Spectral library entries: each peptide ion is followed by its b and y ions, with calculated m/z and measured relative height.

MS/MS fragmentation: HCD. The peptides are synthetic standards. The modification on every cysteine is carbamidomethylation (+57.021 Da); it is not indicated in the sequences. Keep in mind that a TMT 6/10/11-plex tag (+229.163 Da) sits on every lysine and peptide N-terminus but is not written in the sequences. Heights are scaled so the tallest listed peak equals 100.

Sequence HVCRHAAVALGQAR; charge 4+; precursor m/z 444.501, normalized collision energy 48
175.119 (50) y1
184.118 (5) b1(2+)
216.122 (2) y4(2+)
246.156 (17) y2
307.168 (14) b5(3+)
313.668 (3) b3(2+)
330.847 (7) b6(3+)
354.526 (1) b7(3+)
367.229 (40) b1
374.215 (10) y3
391.718 (67) b4(2+)
431.236 (100) y4
460.248 (72) b5(2+)
466.298 (17) b2
495.766 (70) b6(2+)
531.285 (46) b7(2+)
544.320 (29) y5
580.819 (8) b8(2+)
615.357 (17) y6
626.328 (9) b3
714.426 (2) y7
765.420 (12) b12(2+)
782.429 (8) b4

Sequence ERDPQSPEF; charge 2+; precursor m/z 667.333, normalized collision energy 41
166.086 (25) y1
359.213 (30) b1
364.200 (20) b4(2+)
392.182 (73) y3
428.230 (45) b5(2+)
471.746 (27) b6(2+)
479.214 (25) y4
515.314 (32) b2
520.272 (18) b7(2+)
584.793 (38) b8(2+)
630.341 (100) b3
704.325 (10) y6
727.394 (22) b4
855.452 (40) b5
942.484 (20) b6
975.453 (15) y8

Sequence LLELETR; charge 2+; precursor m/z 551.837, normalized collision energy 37
175.119 (33) y1
276.167 (100) y2
343.254 (25) b1
405.209 (2) y3
456.338 (17) b2
518.293 (18) y4
585.381 (59) b3
647.336 (7) y5
698.465 (31) b4
760.420 (18) y6
827.508 (42) b5

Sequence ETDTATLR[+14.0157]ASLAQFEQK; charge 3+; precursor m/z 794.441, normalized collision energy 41
359.213 (37) b1
376.276 (100) y1
460.260 (8) b2
504.334 (49) y2
575.287 (49) b3
633.377 (26) y3
676.335 (21) b4
701.891 (7) b11(2+)
747.372 (27) b5
780.445 (28) y4
801.438 (16) b13(2+)
848.420 (44) b6
904.017 (14) y14(2+)
908.504 (13) y5
939.494 (13) b15(2+)
961.504 (15) b7
979.541 (22) y6
1179.657 (9) y8
1250.694 (8) y9

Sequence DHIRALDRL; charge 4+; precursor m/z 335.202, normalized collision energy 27
132.102 (2) y1
241.632 (15) b2(2+)
251.152 (10) b4(3+)
274.831 (3) b5(3+)
288.203 (14) y2
294.179 (11) y5(2+)
298.174 (2) b3(2+)
312.526 (2) b6(3+)
331.870 (26) y8(3+)
345.197 (54) b1
350.868 (4) b7(3+)
372.230 (95) y6(2+)
376.224 (6) b4(2+)
402.902 (4) b8(3+)
403.230 (43) y3
411.743 (4) b5(2+)
428.772 (100) y7(2+)
468.285 (1) b6(2+)
482.256 (21) b2
497.301 (5) y8(2+)
516.314 (6) y4
525.798 (4) b7(2+)
587.351 (8) y5
595.340 (2) b3

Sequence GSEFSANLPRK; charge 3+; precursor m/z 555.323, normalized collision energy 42
287.192 (20) b1
315.218 (25) y3(2+)
371.760 (12) y4(2+)
374.224 (22) b2
376.276 (100) y1
428.782 (5) y5(2+)
464.301 (6) y6(2+)
503.266 (88) b3
507.816 (9) y7(2+)
581.351 (28) y8(2+)
629.430 (17) y3
644.846 (6) b10(2+)
645.872 (11) y9(2+)
650.335 (52) b4
689.388 (12) y10(2+)
737.367 (55) b5
742.514 (5) y4
808.404 (49) b6
856.557 (6) y5
922.447 (63) b7
927.594 (8) y6
1014.626 (12) y7
1035.531 (9) b8
1161.694 (8) y8

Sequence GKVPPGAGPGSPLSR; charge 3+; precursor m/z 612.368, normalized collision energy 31
175.119 (18) y1
262.151 (3) y2
322.728 (10) b2(2+)
357.201 (4) y7(2+)
372.263 (100) b3(2+)
385.711 (1) y8(2+)
420.789 (10) b4(2+)
472.288 (6) y4
497.826 (11) b6(2+)
498.267 (8) y11(2+)
533.345 (22) b7(2+)
546.793 (78) y12(2+)
559.320 (8) y5
561.855 (24) b8(2+)
596.328 (5) y13(2+)
616.341 (4) y6
638.893 (6) b10(2+)
644.450 (12) b2
682.409 (21) b11(2+)
713.394 (10) y7
743.518 (38) b3
770.416 (17) y8
787.477 (7) b13(2+)
830.993 (8) b14(2+)
898.474 (14) y10
995.527 (31) y11
1065.682 (2) b7
1092.580 (56) y12
1122.703 (4) b8
1191.648 (4) y13